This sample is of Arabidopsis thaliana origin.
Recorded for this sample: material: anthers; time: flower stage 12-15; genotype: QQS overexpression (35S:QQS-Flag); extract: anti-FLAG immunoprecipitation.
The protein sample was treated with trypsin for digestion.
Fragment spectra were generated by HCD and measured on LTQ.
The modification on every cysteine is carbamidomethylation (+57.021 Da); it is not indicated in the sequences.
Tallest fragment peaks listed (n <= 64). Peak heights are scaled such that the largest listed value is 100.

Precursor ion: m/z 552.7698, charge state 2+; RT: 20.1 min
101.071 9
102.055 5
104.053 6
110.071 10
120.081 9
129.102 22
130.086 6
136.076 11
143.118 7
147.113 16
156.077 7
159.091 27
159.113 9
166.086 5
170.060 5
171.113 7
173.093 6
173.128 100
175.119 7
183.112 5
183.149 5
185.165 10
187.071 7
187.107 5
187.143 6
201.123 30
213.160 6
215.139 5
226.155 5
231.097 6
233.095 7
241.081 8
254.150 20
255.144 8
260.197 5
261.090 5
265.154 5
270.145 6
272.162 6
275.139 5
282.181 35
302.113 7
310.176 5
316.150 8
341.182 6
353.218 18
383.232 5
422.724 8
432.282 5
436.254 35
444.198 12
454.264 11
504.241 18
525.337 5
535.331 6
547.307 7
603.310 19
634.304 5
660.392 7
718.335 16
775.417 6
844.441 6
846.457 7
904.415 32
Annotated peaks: y1-H2O at 129.102 | y1 at 147.113 | b2-H2O at 241.081 | y8 at 846.457 | y5 at 547.307 | y6 at 660.392 | y1-NH3 at 130.086 | a2 at 231.097 | y7 at 775.417 | y4 at 432.282 | y5-H2O²⁺ at 265.154 | y2 at 260.197 | a1 at 102.055
ID: EEADLDTALK, 0.90
Mods: none | Monoisotopic mass: 1103.5346 Da | Observed mass: 1103.525 Da | Residues whose order the peaks leave open: T7-A8